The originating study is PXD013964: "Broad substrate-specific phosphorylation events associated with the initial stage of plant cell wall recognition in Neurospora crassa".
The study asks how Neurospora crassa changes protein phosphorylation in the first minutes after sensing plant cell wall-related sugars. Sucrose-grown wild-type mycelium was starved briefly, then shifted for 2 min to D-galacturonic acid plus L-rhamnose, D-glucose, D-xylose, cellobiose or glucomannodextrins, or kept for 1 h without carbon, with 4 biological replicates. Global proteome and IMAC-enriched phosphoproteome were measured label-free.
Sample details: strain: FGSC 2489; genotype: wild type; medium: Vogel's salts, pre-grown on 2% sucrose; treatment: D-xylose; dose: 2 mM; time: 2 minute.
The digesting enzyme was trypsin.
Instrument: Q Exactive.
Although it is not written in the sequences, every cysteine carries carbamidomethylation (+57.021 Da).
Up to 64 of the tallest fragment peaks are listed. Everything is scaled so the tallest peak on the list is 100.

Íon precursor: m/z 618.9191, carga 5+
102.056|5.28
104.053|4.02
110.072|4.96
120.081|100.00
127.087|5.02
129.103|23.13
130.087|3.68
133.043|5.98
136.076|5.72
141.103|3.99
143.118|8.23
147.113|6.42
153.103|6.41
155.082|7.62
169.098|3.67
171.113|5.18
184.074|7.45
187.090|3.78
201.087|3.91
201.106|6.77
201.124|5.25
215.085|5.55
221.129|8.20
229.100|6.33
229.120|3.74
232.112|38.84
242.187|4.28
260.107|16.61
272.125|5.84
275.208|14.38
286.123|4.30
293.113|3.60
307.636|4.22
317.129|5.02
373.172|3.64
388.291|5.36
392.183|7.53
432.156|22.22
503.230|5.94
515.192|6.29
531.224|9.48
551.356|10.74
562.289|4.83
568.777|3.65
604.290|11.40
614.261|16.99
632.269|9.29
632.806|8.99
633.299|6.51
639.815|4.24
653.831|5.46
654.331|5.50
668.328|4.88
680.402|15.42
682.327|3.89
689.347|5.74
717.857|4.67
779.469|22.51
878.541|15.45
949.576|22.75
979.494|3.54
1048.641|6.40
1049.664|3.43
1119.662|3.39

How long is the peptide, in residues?
It has 28 residues.

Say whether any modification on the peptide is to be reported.
None.

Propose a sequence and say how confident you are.
CVGDVTFGPMLAHKAEEEAVAVVEYIKK, 0.99

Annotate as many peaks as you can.
immonium E = 102.056; immonium M = 104.053; immonium H = 110.072; immonium F = 120.081; internal GP-CO = 127.087; y1-H2O = 129.103; y1-NH3 = 130.087; a1 = 133.043; immonium Y = 136.076; internal AV-CO = 143.118; y1 = 147.113; internal GP = 155.082; internal AV = 171.113; internal AE = 201.087; internal PM-CO = 201.106; internal VT = 201.124; internal PM = 229.100; internal VE = 229.120; a2 = 232.112; internal IK = 242.187; b2 = 260.107; internal VGD = 272.125; y2 = 275.208; internal GPM = 286.123; internal EY = 293.113; b3 = 317.129; internal GDVT = 373.172; y3 = 388.291; internal VEY = 392.183; b4 = 432.156; a5 = 503.230; b5 = 531.224; y4 = 551.356; b6-H2O = 614.261; b6 = 632.269; y5 = 680.402; y6 = 779.469; y7 = 878.541; y8 = 949.576; y9 = 1048.641

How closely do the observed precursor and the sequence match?
From the calculated m/z, 618.9186, an error of +0.8 ppm follows.

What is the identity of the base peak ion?
That's immonium F at m/z 120.081, in other words the immonium ion of phenylalanine.

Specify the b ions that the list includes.
b2, b3, b4, b5 and b6.

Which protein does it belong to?
Dihydrolipoyl dehydrogenase (NCU02407, Q7S477), residues 348 to 375.